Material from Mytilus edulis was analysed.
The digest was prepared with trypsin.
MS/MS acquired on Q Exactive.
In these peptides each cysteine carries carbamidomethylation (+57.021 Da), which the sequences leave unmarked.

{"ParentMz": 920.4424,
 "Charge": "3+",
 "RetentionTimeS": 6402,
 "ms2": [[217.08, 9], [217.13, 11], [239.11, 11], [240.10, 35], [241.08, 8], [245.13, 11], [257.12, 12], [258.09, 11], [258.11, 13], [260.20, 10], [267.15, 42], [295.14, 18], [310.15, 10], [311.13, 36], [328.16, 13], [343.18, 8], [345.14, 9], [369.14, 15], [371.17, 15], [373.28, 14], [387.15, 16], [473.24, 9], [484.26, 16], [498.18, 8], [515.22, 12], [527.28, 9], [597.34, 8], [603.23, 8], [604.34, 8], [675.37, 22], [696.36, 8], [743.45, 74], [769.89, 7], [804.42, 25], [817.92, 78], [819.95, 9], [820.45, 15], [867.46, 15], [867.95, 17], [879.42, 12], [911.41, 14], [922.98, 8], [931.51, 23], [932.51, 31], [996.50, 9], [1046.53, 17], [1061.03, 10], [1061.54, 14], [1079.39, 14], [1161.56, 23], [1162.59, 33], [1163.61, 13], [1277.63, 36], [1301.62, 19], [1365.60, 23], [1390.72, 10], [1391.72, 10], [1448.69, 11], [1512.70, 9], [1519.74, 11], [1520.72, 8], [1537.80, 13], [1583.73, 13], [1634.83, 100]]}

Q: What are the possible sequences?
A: FFSEQEEQ(+0.98)VPFIDTEKEATGGITR (confidence 90%)

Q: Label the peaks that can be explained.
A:
y6	604.34
y7	675.37
y8	804.42
y9	932.51
y10	1061.54
y11	1162.59
y12	1277.63
y13	1390.72
y14	1537.80
y15	1634.83
y15²⁺	817.92
y16²⁺	867.46
y18²⁺	996.50
y19²⁺	1061.03
b2	295.14
y17-H2O²⁺	922.98
a2	267.15
SE internal	217.08
PF-CO internal	217.13
EQ-H2O internal	240.10
PF internal	245.13
EQ internal	258.11
SEQ internal	345.14
EQE-H2O internal	369.14
EQE internal	387.15
Q(+0.98)VPF internal	473.24
y13 13C	1391.72

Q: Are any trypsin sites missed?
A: Uncut after K16; total 1.

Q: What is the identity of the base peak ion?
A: At m/z 1634.83 the ion is y15, which denotes the last 15 residues (PFIDTEKEATGGITR), charge 1+.

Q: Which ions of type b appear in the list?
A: b2.